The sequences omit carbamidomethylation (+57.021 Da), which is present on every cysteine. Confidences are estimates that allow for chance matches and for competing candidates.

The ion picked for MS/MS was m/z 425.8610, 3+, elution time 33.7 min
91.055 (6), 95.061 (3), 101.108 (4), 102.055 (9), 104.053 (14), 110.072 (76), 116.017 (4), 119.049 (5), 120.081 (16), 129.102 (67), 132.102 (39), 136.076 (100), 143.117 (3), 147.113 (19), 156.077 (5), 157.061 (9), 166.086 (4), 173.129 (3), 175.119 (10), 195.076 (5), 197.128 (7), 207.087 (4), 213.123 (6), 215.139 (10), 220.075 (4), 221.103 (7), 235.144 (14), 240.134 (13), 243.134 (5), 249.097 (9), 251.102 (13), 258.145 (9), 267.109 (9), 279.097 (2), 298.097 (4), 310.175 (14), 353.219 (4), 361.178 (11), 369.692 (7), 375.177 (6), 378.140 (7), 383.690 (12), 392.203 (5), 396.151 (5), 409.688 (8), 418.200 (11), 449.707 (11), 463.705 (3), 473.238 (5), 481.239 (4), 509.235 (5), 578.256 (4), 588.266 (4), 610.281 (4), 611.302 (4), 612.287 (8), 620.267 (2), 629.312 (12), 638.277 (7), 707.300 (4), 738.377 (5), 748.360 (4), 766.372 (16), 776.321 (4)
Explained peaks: 101.108 a1; 102.055 immonium E; 104.053 immonium M; 110.072 immonium H; 132.102 y1; 240.134 b2-H2O; 258.145 b2; 353.219 b3-H2O; 375.177 b6-NH3^2; 378.140 int EEH-H2O; 383.690 b6^2; 396.151 int EEH; 463.705 b7^2; 509.235 int IEEH; 611.302 b5-H2O; 612.287 b5-NH3; 629.312 b5; 738.377 a6; 748.360 b6-H2O; 766.372 b6
Match: KEIEEHCSML (99%)
Modified residues: only the fixed ones | Molecular formula: C52H86N14O19S2 | Cleavages seen: 5 of 9 | Protein match: Elongation factor 3A (YEF3, P16521) | Location: 873-882 | Protein's organism: Saccharomyces cerevisiae | Cleavage: one end was not made by the enzyme | Order not shown by the fragments: K1-E2, I3-E5, S8-M9

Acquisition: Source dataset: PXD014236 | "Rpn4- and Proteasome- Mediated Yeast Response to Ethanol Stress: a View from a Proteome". Species sampled: Saccharomyces cerevisiae. Cells lysed by sonication in ProteaseMAX, reduced, alkylated, trypsin digested, desalted on Oasis HLB. Nano LC C18 (120 min gradient) on Q Exactive HF, DDA top 15. The peptides come from proteins digested with trypsin. Analysis was carried out on Q Exactive HF.